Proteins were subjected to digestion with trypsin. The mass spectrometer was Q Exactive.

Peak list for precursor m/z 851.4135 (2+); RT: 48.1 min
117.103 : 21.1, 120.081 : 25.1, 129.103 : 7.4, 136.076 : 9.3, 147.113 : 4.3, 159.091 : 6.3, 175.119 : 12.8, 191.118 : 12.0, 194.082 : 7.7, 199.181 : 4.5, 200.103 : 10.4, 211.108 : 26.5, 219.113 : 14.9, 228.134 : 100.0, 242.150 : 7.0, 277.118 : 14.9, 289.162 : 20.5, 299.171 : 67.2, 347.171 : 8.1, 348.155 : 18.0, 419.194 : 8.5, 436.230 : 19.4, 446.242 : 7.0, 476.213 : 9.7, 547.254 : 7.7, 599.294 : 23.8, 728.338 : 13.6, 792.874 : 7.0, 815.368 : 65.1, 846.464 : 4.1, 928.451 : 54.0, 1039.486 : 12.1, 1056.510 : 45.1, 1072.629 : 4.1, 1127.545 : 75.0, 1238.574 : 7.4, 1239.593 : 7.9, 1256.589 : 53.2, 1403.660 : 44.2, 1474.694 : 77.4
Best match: VQAFEAQLSEYFGGR (prob. 0.99)
Modified residues: none
Molecular formula: C77H112N20O24
Theoretical neutral mass: 1700.8158 Da
Error: -2.0 ppm
Matched intensity: 92%
Cleavages seen: 12 of 14
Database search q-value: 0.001
Fragment matches: 228.134 b2, 1474.694 y13, 1127.545 y10, 299.171 b3, 815.368 y7, 928.451 y8, 1256.589 y11, 1056.510 y9, 1403.660 y12, 211.108 b2-17, 120.081 immonium F, 599.294 y5, 289.162 y3, 436.230 y4, 348.155 int AFE, 219.113 int AF, 277.118 int FE, 728.338 y6, 175.119 y1, 1039.486 y9-17, 191.118 int AF-28, 200.103 int QA, 476.213 int QAFE, 136.076 immonium Y, 419.194 int AFEA, 347.171 int QAF, 1238.574 y11-18, 446.242 b4, 792.874 y14-18^2+, 242.150 int QL